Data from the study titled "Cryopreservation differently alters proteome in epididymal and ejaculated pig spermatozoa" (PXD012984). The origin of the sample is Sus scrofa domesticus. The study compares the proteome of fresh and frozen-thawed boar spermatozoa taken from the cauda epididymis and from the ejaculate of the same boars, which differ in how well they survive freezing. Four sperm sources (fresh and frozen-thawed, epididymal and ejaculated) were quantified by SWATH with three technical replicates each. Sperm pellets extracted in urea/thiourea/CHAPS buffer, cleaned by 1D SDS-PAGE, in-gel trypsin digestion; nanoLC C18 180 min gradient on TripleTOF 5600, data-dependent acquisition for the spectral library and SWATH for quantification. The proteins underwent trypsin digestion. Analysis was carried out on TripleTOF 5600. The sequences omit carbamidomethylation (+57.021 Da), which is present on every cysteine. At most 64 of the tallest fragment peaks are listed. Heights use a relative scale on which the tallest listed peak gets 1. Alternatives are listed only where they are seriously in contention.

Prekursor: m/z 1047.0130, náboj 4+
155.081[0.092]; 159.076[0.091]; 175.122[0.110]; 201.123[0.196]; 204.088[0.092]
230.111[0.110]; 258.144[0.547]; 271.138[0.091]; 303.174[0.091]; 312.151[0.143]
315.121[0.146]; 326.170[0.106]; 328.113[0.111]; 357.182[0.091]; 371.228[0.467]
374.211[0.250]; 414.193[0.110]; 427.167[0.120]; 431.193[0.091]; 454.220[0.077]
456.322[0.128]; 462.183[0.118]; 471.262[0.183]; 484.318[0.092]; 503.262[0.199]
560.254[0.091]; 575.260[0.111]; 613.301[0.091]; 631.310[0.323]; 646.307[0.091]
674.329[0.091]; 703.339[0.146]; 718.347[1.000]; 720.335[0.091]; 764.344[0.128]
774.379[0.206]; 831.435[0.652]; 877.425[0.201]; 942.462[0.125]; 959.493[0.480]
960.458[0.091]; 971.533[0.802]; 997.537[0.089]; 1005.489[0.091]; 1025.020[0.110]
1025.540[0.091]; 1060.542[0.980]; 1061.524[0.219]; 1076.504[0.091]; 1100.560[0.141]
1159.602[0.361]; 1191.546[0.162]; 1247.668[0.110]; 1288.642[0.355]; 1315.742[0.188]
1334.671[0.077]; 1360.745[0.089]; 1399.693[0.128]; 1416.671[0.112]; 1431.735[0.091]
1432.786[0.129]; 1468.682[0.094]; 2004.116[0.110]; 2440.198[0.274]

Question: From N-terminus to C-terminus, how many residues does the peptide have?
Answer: 39 residues.

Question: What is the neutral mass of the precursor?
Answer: 4184.023 Da, i.e. (m/z − 1.00728) × 4.

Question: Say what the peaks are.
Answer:
718.347,y6
1060.542,y9
831.435,y7
258.144,b3
959.493,y8
371.228,b4
1159.602,y10
1288.642,y11
631.310,y5
374.211,y3
503.262,y4
201.123,internal IS
1100.560,b11
1399.693,y12-NH3
942.462,y8-NH3
462.183,internal PGCF
575.260,internal PGCFI
175.122,y1
230.111,internal TQ
1025.020,b20^2+
1247.668,b12
155.081,internal PG
484.318,b5
159.076,b2
303.174,y2
357.182,y3-NH3
613.301,y5-H2O
960.458,y17-NH3^2+
1360.745,b13

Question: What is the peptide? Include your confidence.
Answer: {"SAVLISSKPGCFIAGADINM(+15.99)LSACTTSQEVTQISQEAQR": 0.99}